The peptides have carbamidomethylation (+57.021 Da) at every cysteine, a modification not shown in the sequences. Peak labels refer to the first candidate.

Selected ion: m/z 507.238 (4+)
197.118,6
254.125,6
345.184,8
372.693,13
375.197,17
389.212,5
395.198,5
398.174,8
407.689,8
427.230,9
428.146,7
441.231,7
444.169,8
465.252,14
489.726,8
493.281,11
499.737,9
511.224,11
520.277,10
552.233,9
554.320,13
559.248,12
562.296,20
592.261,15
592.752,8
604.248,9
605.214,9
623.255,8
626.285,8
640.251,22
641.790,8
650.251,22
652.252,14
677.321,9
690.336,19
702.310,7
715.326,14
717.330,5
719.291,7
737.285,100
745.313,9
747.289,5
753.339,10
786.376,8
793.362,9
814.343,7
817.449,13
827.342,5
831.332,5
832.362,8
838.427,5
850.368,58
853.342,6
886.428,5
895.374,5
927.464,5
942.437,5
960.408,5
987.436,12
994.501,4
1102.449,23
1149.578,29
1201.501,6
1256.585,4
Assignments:
m/z 375.197: y3
m/z 650.251: y5
m/z 737.285: y6
m/z 850.368: y7
m/z 987.436: y8
m/z 1102.449: y9
m/z 715.326: y12(2+)
m/z 832.362: y14(2+)
m/z 719.291: y6-H2O
m/z 592.261: y10-H2O(2+)
m/z 592.752: y10-NH3(2+)
m/z 641.790: y11-H2O(2+)
m/z 562.296: int(PHEVV)
m/z 677.321: int(PHEVVN(+0.98))
Likeliest peptide: AKYPHEVVN(+0.98)HLSCDEAR
Posterior probability: 95%
Calculated monoisotopic mass: 2024.9374 Da
Explained intensity: 42%
Cleavages seen: 8 of 16
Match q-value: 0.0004
Protein match: Sperm acrosome-associated protein 9 (Spaca9, Q7TPM5)
Position in protein: 115-131
Species: Mus musculus
Neutral mass: 2024.923 Da
Order taken from the database: A1-Y3, P4-H5, E6-V8, C13-D14, E15-R17

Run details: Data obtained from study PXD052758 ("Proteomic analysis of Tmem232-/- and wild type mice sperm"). The biological material was derived from Mus musculus. Sample details: material: sperm from caudal epididymis; time: 8 weeks old; multiplexed genotypes: Tmem232 knockout and wild type. Enzyme: trypsin. The peptides were measured on timsTOF Pro. Fragment peaks have been charge-reduced to 1+ wherever their charge could be determined.